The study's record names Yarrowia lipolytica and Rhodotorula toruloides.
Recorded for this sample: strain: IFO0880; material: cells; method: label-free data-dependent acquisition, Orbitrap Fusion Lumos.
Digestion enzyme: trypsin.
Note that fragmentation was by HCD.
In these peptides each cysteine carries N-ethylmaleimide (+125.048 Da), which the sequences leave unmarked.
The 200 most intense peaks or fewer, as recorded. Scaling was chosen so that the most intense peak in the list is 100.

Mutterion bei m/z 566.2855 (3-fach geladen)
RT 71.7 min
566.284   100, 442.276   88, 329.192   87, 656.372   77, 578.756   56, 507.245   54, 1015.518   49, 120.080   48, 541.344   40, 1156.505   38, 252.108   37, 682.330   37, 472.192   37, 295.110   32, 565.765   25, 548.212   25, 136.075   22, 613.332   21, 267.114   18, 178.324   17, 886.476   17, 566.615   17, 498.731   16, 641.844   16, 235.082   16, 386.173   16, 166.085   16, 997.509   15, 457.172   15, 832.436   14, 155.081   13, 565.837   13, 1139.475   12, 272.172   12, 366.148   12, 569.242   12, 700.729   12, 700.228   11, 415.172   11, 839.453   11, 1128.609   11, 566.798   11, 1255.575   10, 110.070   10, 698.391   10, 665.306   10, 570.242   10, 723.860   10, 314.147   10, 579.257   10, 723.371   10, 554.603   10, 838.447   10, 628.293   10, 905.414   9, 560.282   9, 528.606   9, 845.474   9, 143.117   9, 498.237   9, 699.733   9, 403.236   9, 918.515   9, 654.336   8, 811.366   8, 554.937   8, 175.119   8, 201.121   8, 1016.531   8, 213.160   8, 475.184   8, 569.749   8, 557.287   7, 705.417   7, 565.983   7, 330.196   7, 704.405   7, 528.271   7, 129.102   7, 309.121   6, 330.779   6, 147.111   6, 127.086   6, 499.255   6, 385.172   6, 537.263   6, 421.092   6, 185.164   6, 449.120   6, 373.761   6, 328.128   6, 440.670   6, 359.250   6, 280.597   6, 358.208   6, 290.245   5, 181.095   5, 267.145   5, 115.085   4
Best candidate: NHYGPLET[Dehydrated]FDVLGPR (0.85); or another sequence or form (0.15)
Mods: dehydration on T8 | Calculated mass: 1695.8369 Da | Matched intensity: 63% | Cleavages seen: 13 of 14 | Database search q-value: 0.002 | Precursor neutral mass: 1695.835 Da | Order not fixed by the main ion series: T8-F9
What each peak is: 110.070 is Imm-H, 120.080 is Imm-F, 127.086 is internal GP-CO, 136.075 is Imm-Y, 155.081 is internal GP, 175.119 is y1, 185.164 is internal VL-CO, 213.160 is internal VL, 235.082 is b2-NH3, 252.108 is b2, 272.172 is y2, 329.192 is y3, 330.196 is y3 M+1, 415.172 is b3, 442.276 is y4, 472.192 is b4, 475.184 is internal ET[Dehydrated]FD, 499.255 is y9-H2O^2, 528.271 is y14^3, 528.606 is y14^3 M+1, 541.344 is y5, 560.282 is prec-H2O^3, 566.284 is prec^3, 566.615 is prec^3 M+1, 569.242 is b5, 578.756 is b10^2, 579.257 is b10^2 M+1, 613.332 is y11^2, 628.293 is b11^2, 641.844 is y12^2, 654.336 is a6, 656.372 is y6, 665.306 is b6-NH3, 682.330 is b6, 723.371 is y13^2, 811.366 is b7, 886.476 is y8, 997.509 is y9-H2O, 1015.518 is y9, 1128.609 is y10, 1139.475 is b10-NH3, 1156.505 is b10, 1255.575 is b11